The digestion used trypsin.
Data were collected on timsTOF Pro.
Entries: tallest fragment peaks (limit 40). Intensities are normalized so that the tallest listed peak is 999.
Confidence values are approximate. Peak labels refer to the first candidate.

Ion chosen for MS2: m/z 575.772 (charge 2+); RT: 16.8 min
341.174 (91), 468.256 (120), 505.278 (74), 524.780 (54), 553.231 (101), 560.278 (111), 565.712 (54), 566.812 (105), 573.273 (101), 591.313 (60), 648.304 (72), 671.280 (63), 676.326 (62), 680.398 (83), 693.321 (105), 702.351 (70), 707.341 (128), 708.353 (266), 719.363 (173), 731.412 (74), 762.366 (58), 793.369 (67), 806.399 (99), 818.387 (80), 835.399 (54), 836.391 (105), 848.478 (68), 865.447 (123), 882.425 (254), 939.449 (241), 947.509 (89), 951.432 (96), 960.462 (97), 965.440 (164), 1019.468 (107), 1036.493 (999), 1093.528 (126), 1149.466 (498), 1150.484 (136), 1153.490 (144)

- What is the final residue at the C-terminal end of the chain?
  Lysine [K].

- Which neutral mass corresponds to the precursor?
  1149.529 Da, calculated as (m/z − 1.00728) × 2.

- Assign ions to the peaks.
  591.313 (y5), 719.363 (y6), 882.425 (y7), 939.449 (y8), 1036.493 (y9), 1093.528 (y10), 702.351 (y6-NH3), 1019.468 (y9-NH3), 671.280 (b7-H2O)

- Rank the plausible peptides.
  1. GGPGYQEPFAK - firm

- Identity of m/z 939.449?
  The ion at m/z 939.449 is y8, corresponding to the last 8 residues (GYQEPFAK), charge 1+.